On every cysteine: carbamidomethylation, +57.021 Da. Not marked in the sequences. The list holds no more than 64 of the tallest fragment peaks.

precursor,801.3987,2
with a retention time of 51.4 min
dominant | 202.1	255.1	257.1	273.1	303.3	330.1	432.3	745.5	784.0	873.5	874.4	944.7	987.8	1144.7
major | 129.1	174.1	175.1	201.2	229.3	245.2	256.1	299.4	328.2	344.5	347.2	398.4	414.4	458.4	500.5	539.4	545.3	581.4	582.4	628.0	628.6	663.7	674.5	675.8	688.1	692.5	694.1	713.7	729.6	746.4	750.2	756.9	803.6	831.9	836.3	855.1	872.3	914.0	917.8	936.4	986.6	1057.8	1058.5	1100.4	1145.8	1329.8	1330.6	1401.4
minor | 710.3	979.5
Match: NSAGQSALQAELEGAR
Estimated probability: 0.99
Other candidates: none close
PTMs: none
Molecular formula: C64H108N22O26
Matched intensity: 46%
Bonds covered: 12 of 15
Observed mass: 1600.783 Da
Residues the ladder does not order: N1-S2, E11-L12, G14-A15
Interpreted peaks:
ion	m/z
y1	175.1
y3	303.3
y4	432.3
y6	674.5
y7	745.5
y8	873.5
y9	986.6
y10	1057.8
y11	1144.7
y13	1329.8
b2	202.1
b3	273.1
b4	330.1
b5	458.4
b8	729.6
y2-NH3	229.3
y4-H2O	414.4
b3-H2O	255.1
a2	174.1
a3	245.2
b6 or y5	545.3
y7 isotope	746.4
y11 isotope	1145.8

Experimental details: Material from Methylorubrum extorquens PA1 was analysed. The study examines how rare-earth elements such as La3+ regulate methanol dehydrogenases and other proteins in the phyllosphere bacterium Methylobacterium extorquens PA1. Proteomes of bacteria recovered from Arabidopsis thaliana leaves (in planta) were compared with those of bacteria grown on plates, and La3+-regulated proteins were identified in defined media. Sample conditions: strain: PA1; material: bacterial cells. Digestion was done with trypsin. Spectra from Orbitrap Fusion, fragmentation method HCD. Low-resolution MS/MS; allow 0.5 m/z on fragment masses.